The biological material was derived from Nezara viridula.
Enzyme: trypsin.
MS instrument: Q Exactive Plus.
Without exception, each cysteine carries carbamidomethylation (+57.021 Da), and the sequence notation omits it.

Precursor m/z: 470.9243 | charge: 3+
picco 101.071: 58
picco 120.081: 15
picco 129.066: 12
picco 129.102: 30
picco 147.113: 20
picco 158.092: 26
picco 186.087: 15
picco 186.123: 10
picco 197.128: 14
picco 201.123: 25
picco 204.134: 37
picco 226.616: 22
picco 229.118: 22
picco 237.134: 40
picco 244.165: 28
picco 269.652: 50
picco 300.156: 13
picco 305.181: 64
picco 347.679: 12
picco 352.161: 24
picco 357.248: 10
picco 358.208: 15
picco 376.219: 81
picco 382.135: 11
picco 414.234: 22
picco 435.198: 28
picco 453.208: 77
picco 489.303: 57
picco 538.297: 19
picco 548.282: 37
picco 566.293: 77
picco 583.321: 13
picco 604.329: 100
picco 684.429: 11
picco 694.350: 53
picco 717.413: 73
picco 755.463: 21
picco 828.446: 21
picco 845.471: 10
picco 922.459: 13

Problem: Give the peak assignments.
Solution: 147.113 is y(1) +K, 204.134 is y(2) +G, 305.181 is y(3) +T, 376.219 is y(4) +A, 489.303 is y(5) +I, 604.329 is y(6) +D, 717.413 is y(7) +L, 845.471 is y(8) +Q, 237.134 is b(2) +VH, 352.161 is b(3) +D, 453.208 is b(4) +T, 566.293 is b(5) +I, 694.350 is b(6) +Q, 347.679 is b(6)^2, 922.459 is b(8) +LD, 129.102 is y(1)-H2O, 186.123 is y(2)-H2O, 358.208 is y(4)-H2O, 828.446 is y(8)-NH3, 414.234 is y(8)-H2O^2, 435.198 is b(4)-H2O, 548.282 is b(5)-H2O, 538.297 is a(5), 201.123 is int(LD-CO), 229.118 is int(LD), 300.156 is int(DIA), 101.071 is imm. Q

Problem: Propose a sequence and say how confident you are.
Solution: VHDTIQLDIATGK
Confidence in the match: 0.99

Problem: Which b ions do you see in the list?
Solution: b2, b3, b4, b5, b6 and b8.

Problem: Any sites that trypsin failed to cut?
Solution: No missed sites.

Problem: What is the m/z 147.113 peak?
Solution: The ion at m/z 147.113 is y(1), corresponding to the last residue (K), charge 1+.

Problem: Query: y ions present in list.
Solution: y1, y2, y3, y4, y5, y6, y7 and y8.